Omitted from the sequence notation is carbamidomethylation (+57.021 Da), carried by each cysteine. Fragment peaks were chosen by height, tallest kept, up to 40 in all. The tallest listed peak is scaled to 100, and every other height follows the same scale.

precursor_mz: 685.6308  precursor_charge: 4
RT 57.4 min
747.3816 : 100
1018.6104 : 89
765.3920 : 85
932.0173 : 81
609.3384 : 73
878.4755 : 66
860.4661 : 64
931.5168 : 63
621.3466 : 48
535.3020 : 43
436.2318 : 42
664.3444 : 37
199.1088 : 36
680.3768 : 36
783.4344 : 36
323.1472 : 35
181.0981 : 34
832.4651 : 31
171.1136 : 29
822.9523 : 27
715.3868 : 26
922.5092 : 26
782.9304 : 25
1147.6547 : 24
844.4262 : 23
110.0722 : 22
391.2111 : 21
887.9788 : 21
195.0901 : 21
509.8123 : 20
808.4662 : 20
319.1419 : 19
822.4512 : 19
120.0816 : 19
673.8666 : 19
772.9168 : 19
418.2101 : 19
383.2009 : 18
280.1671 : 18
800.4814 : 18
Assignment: GHQLVETLPTVGFNVEPLKAPGHVSL [confident]
Mods: none | Calculated mass: 2738.4755 Da | Error: +6.8 ppm | Explained intensity: 80% | Bond coverage: 14 of 25 | Source protein: ADP-ribosylation factor-like protein 11 (ARL11, Q969Q4) | Location: 34-59
Peak annotations: {"1018.6104": "y10", "765.3920": "b7", "932.0173": "y18^2 13C", "609.3384": "y6", "878.4755": "b8", "860.4661": "b8-18", "931.5168": "y18^2", "621.3466": "y18^3", "535.3020": "b5", "436.2318": "b4", "664.3444": "b6", "199.1088": "internal-PT", "680.3768": "y7", "783.4344": "y15^2 13C", "323.1472": "b3", "181.0981": "internal-PT-18", "832.4651": "y16^2", "171.1136": "internal-PT-28", "922.5092": "y18-18^2", "782.9304": "y15^2", "1147.6547": "y11", "110.0722": "Imm-H", "391.2111": "internal-PGHV", "195.0901": "b2", "509.8123": "y10^2", "808.4662": "y8", "319.1419": "internal-GFN", "120.0816": "Imm-F", "418.2101": "internal-VGFN", "383.2009": "b7^2"}

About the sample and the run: Taxonomy: Homo sapiens. Fragmentation used: HCD.